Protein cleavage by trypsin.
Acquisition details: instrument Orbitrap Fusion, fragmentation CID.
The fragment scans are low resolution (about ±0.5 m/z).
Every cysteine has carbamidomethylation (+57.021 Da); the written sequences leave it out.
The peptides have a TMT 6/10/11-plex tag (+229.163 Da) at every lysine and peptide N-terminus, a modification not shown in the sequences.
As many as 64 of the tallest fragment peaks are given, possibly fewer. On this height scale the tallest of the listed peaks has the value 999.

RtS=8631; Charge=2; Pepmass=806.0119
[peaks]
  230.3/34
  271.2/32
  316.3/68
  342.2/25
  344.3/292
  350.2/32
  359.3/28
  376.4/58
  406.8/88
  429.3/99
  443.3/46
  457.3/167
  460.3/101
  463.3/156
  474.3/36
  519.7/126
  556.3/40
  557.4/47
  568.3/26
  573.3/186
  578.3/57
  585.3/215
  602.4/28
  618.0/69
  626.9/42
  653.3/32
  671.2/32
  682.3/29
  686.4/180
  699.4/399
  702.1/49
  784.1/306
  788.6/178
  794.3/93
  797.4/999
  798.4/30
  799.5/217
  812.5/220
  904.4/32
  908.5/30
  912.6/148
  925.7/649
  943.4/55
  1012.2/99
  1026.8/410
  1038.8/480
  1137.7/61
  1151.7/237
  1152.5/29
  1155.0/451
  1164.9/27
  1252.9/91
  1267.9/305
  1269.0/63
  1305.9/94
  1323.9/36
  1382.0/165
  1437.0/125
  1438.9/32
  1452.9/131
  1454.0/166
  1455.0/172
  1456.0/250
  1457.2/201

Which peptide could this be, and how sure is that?
NLQNLLIITAIR
Chance of being right: 99%

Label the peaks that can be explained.
y2-NH3+ = 271.2, a1+ = 316.3, y3-NH3+ = 342.2, b1+ = 344.3, y3+ = 359.3, a2+ = 429.3, y4-NH3+ = 443.3, b2+ = 457.3, y4+ = 460.3, y5-NH3+ = 556.3, a3+ = 557.4, b3-NH3+ = 568.3, y5+ = 573.3, b3+ = 585.3, b4-NH3+ = 682.3, y6+ = 686.4, b4+ = 699.4, prec-H2O++ = 797.4, y7+ = 799.5, b5+ = 812.5, b6-NH3+ = 908.5, y8+ = 912.6, b6+ = 925.7, y9+ = 1026.8, b7+ = 1038.8, y10-NH3+ = 1137.7, b8+ = 1151.7, y10+ = 1155.0, b9+ = 1252.9, y11+ = 1267.9, y11+ 13C = 1269.0, b10-H2O+ = 1305.9, b10+ = 1323.9, b11+ = 1437.0

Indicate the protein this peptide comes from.
Clathrin heavy chain (PAPYR_10260, A0ABQ8U846), residues 1017 to 1028.

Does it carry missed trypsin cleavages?
No missed sites.

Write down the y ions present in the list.
y3, y4, y5, y6, y7, y8, y9, y10 and y11.

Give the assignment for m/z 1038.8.
m/z 1038.8: b7+, the first 7 residues (NLQNLLI), charge 1+.